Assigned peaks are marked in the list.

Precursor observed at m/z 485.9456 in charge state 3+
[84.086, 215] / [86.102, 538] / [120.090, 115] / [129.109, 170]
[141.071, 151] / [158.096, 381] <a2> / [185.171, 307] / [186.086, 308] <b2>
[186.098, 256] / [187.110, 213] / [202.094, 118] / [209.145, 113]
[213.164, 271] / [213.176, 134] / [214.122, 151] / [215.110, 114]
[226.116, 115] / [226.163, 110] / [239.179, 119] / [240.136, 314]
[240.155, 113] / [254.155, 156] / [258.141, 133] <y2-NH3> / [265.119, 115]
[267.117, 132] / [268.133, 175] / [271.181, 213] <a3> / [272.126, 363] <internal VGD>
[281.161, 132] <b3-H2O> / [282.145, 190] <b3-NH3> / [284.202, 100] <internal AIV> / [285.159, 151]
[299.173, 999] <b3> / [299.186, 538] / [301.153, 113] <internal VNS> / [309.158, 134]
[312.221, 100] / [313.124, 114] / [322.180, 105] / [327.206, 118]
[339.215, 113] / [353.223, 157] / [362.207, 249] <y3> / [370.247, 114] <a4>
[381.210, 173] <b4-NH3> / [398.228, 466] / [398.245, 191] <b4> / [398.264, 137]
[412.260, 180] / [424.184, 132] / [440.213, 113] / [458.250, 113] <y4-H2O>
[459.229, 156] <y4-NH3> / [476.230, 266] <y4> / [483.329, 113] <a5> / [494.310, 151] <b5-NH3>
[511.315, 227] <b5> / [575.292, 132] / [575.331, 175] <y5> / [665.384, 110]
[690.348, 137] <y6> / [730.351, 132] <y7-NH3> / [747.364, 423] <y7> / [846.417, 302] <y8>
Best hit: NAIVLVVGDVNSQK
P(correct): 99%
Modified residues: none
Error: +3.9 ppm
Protein match: Zinc protease PqqE (pqqE, O25656)
Position in protein: 216-229
Species: Helicobacter pylori
Neutral mass: 1454.815 Da
Residues whose order the peaks leave open: N1-A2, S12-K14

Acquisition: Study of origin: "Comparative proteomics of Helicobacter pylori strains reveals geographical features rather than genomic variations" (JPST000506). Experimental condition: organism: Helicobacter pylori. Cleavage enzyme: trypsin.